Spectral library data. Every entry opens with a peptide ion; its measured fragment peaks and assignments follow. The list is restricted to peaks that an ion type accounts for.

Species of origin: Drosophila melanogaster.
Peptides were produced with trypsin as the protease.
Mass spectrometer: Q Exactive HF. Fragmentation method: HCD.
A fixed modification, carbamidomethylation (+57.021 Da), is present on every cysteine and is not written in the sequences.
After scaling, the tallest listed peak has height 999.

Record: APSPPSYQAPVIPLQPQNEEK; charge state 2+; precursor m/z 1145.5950
185.09	24	internal-PS
226.12	55	internal-QP
238.12	54	b3-H2O
258.15	22	y2-H2O
264.13	41	internal-PSP-H2O
282.15	62	internal-PSP
339.20	72	internal-PLQ
340.16	25	internal-PQN
353.18	40	b4
387.19	21	y3-H2O
445.21	69	internal-PPSY
469.20	76	internal-PQNE
519.24	115	y4
573.27	127	internal-PPSYQ
598.25	64	internal-PQNEE
644.30	196	internal-PPSYQA
682.32	56	b7-H2O
700.34	72	b7
726.34	50	y6-H2O
727.33	99	y6-NH3
744.35	999	y6
810.38	56	b8-H2O
828.39	164	b8
854.41	48	y7-H2O
855.39	111	y7-NH3
871.43	39	a9
872.42	54	y7
881.42	55	b9-H2O
882.41	47	b9-NH3
899.42	194	b9
1009.52	46	y18-NH3++
1018.03	431	y18++
1064.54	23	y9-H2O
1065.52	91	y9-NH3
1082.55	935	y9
1095.55	76	b11
1195.63	116	y10
1208.64	218	b12
1391.76	374	y12
1462.79	151	y13
1546.83	97	b15
1573.82	40	y14-NH3
1590.86	50	y14
1937.99	54	y17
Match probability: 0.99